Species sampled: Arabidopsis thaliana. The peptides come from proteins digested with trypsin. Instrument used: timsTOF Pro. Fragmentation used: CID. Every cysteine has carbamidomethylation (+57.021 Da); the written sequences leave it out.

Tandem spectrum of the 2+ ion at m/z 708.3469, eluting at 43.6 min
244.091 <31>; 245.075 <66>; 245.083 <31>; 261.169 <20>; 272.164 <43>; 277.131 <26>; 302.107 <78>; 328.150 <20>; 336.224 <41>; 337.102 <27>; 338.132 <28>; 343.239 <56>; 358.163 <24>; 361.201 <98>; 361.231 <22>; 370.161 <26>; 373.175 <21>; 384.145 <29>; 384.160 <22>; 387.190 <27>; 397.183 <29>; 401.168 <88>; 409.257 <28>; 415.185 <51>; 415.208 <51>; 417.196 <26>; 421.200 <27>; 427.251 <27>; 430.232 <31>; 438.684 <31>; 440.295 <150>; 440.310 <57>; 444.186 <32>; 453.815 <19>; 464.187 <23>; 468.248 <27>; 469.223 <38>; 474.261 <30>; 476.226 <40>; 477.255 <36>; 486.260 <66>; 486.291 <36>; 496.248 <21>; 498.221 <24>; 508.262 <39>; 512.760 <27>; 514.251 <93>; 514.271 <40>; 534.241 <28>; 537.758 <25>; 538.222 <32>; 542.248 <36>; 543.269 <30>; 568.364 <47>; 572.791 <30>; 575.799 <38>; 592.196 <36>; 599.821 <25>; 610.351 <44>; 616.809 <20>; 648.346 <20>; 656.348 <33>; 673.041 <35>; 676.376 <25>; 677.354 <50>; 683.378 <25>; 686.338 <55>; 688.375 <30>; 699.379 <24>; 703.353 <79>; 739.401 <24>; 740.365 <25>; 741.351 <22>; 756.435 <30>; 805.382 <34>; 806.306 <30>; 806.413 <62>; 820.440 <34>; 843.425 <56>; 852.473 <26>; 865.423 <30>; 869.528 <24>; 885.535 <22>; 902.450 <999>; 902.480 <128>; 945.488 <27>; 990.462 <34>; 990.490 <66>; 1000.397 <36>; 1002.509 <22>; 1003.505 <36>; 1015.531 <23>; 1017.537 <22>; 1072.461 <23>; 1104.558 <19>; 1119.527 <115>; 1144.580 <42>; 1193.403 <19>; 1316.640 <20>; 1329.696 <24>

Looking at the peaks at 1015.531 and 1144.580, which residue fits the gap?
Delta = 129.049; match: glutamate (E) (residue mass 129.043).

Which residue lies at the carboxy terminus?
Residue: arginine (R).

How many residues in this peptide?
Peptide length = 12 residues.

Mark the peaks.
361.201	y2 +WR
476.226	y3 +D
805.382	y6 +ESI
902.450	y7 +P
1015.531	y8 +L
508.262	y8^2+
1144.580	y9 +E
572.791	y9^2+
1316.640	y11 +GD
401.168	b4
514.251	b5 +L
740.365	b7 +PE
496.248	b5-18
373.175	a4
486.260	a5
358.163	internal DEL
415.185	internal GDEL
542.248	internal PESID

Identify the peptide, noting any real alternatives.
1. VGDELPESIDWR | almost certain, 99%

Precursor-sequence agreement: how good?
Calculated m/z 708.3437 implies an error of +4.5 ppm.